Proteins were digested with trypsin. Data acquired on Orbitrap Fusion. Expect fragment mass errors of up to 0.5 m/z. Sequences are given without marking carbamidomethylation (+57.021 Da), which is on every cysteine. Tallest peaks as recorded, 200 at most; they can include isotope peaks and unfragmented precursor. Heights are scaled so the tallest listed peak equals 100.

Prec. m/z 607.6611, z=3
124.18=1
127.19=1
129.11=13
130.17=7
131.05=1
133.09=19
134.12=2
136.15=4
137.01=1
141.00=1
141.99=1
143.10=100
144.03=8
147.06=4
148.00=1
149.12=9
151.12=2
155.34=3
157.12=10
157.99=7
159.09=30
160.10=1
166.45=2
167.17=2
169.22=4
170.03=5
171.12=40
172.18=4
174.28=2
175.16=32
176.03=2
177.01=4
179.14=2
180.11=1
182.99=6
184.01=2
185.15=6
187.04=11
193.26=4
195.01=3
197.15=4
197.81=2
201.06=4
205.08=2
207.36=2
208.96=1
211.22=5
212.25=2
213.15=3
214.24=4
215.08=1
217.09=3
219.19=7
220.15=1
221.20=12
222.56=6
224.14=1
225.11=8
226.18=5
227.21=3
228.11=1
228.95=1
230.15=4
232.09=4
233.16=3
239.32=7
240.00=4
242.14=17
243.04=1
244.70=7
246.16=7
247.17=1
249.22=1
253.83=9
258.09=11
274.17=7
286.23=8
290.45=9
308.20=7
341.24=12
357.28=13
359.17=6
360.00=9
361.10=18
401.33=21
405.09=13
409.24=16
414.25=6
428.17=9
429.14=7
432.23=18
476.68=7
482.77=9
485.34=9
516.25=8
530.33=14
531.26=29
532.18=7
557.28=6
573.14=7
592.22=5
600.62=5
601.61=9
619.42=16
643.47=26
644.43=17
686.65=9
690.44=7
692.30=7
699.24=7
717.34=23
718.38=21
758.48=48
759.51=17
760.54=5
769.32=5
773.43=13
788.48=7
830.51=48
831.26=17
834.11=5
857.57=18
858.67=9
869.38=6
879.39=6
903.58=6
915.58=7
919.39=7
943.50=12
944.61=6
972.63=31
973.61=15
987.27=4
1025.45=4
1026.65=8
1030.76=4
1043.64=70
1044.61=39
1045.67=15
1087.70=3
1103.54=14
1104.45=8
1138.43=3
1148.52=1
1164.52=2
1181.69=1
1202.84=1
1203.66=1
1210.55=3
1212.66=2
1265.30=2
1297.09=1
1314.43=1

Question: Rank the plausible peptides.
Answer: HGLTPIVCIGEQLEVR (near certain, 99%)

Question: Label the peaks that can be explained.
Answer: 830.51 -> y7; 175.16 -> y1; 644.43 -> y5; 409.24 -> b4; 619.42 -> b6; 1103.54 -> y9; 773.43 -> y6; 943.50 -> y8; 157.12 -> y1-H2O; 360.00 -> b7²⁺; 253.83 -> b5²⁺; 1104.45 -> y9 M+1; 308.20 -> b3; 274.17 -> y2; 944.61 -> y8 M+1; 167.17 -> a2

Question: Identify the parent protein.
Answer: Triosephosphate isomerase (tpiA, A0QWW4), residues 124 to 139.

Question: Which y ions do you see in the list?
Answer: y1, y2, y5, y6, y7, y8 and y9.